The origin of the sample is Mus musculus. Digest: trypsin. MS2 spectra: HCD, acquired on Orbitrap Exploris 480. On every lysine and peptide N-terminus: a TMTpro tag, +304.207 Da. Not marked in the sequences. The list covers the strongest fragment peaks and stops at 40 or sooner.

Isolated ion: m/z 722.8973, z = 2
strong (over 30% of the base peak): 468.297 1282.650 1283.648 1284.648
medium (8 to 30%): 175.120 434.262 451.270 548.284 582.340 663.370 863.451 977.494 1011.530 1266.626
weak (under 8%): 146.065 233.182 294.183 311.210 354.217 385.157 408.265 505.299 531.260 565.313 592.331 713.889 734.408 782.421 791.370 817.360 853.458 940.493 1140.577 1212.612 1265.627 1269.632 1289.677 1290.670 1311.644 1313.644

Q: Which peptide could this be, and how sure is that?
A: EASAAENPPVR
Assignment confidence: high, 99%

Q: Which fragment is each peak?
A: 175.12 = y1 +R, 468.30 = y4 +PPV, 582.34 = y5 +N, 782.42 = y7 +AE, 853.46 = y8 +A, 940.49 = y9 +S, 1011.53 = y10 +A, 434.26 = b1 +E, 505.30 = b2 +A, 592.33 = b3 +S, 663.37 = b4 +A, 734.41 = b5 +A, 863.45 = b6 +E, 977.49 = b7 +N, 354.22 = y3-NH3, 451.27 = y4-NH3, 565.31 = y5-NH3, 713.89 = precursor-H2O^2+, 294.18 = int PPV

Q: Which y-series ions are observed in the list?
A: y1, y4, y5, y7, y8, y9 and y10.

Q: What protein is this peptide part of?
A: Laminin subunit alpha-1 (Lama1, P19137), residues 2226 to 2236.

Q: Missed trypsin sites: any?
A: No, none.

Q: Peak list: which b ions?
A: b1, b2, b3, b4, b5, b6 and b7.